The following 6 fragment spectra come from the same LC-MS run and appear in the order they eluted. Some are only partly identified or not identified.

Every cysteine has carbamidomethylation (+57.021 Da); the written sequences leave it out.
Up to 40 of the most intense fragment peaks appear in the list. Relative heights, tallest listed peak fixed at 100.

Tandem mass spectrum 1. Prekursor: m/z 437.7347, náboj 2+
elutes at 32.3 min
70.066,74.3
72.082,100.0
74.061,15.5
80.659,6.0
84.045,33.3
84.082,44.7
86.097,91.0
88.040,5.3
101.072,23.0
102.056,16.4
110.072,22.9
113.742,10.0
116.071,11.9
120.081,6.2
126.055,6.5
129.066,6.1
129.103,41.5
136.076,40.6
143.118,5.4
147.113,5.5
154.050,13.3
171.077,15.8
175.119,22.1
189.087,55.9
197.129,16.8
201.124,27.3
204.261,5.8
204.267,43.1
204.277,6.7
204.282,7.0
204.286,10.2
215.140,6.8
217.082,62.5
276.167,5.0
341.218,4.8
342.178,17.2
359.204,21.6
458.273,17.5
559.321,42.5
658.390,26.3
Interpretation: SEVTVPSR
Probability correct: 90%
Alternatives: none
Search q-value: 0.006
Annotation:
70.07  Imm-P
72.08  Imm-V
74.06  Imm-T
84.05  Imm-E-H2O
102.06  Imm-E
175.12  y1
189.09  a2
197.13  internal-VP
201.12  internal-VT
217.08  b2
342.18  y3-NH3
359.20  y3
458.27  y4
559.32  y5
658.39  y6

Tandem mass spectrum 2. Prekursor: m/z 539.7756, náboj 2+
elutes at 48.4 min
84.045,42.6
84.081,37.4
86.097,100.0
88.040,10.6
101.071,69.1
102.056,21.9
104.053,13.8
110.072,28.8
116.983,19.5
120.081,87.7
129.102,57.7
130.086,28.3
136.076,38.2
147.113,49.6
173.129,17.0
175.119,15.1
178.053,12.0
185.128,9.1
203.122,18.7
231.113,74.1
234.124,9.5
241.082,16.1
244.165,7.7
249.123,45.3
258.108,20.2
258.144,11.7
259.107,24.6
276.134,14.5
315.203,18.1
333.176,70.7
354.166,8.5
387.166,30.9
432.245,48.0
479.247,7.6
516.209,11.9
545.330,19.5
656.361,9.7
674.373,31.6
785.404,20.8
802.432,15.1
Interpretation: EFQEIVGEK
Probability correct: 99%
Alternatives: none
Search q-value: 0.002
Annotation:
84.05  Imm-E-H2O
84.08  Imm-K-NH3
86.10  Imm-L/I
101.07  Imm-Q
102.06  a1
120.08  Imm-F
129.10  y1-H2O
130.09  y1-NH3
147.11  y1
249.12  a2
258.11  internal-QE
258.14  y2-H2O
259.11  b2-H2O
276.13  internal-FQ
333.18  y3
387.17  b3-H2O
432.25  y4
516.21  b4-H2O
545.33  y5
656.36  y6-H2O
674.37  y6
785.40  y7-NH3
802.43  y7

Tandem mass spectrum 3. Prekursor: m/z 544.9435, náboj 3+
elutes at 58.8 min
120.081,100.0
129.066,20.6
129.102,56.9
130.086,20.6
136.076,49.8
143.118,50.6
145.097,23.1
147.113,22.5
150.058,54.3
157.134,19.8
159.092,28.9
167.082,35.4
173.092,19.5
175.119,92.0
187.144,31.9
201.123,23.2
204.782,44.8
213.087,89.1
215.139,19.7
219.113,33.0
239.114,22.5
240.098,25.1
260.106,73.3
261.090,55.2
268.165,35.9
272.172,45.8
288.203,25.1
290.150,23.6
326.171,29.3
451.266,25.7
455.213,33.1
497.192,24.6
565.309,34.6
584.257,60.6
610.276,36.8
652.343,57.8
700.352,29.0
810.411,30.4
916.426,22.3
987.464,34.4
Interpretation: ATIAAFAASEGYAHPR
Probability correct: 90%
Alternatives: none
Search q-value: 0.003
Annotation:
120.08  Imm-F
136.08  Imm-Y
145.10  a2
173.09  b2
175.12  y1
268.17  b3-H2O
272.17  y2
290.15  internal-AAF
700.35  y6
916.43  y8
987.46  y9
Looks chimeric with: GGNMHLITGTSNYLR [z=3] - y2 288.20, y3 451.27, b5 497.19, y4 565.31, b6 610.28, y5 652.34, y7 810.41

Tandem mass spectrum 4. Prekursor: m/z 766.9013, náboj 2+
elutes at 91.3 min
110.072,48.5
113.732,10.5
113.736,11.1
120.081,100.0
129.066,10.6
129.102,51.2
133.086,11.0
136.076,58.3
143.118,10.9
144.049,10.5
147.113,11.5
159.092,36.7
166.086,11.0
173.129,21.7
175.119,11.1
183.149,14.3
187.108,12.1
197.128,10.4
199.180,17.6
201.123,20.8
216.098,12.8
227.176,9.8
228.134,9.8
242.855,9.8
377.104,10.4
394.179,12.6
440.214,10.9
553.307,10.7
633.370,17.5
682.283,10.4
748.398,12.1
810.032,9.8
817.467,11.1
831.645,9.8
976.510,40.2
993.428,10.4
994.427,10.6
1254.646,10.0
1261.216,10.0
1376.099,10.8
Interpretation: QSLEVIDDFLTPR
Probability correct: 75%
Alternatives: none of these - 25%
Annotation:
120.08  Imm-F
175.12  y1
216.10  b2
440.21  b4-H2O
633.37  y5
748.40  y6
976.51  y8

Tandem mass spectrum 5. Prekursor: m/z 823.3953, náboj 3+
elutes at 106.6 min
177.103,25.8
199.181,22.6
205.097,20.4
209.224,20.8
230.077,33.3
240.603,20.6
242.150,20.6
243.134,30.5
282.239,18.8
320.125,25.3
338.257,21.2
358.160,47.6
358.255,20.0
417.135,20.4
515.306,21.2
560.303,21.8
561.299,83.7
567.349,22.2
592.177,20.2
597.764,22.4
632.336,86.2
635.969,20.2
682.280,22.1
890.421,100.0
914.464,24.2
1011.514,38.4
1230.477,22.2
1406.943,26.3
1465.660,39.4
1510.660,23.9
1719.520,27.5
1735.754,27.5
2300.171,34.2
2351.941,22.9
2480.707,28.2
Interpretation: not identified

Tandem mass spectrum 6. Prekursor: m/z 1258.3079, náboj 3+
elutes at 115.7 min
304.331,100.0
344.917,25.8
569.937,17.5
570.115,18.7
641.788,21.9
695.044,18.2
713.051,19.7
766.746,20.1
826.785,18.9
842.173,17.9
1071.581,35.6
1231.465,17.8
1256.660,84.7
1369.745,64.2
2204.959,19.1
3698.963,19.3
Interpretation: no reliable match

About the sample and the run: Cleaved with trypsin. Acquired on Q Exactive.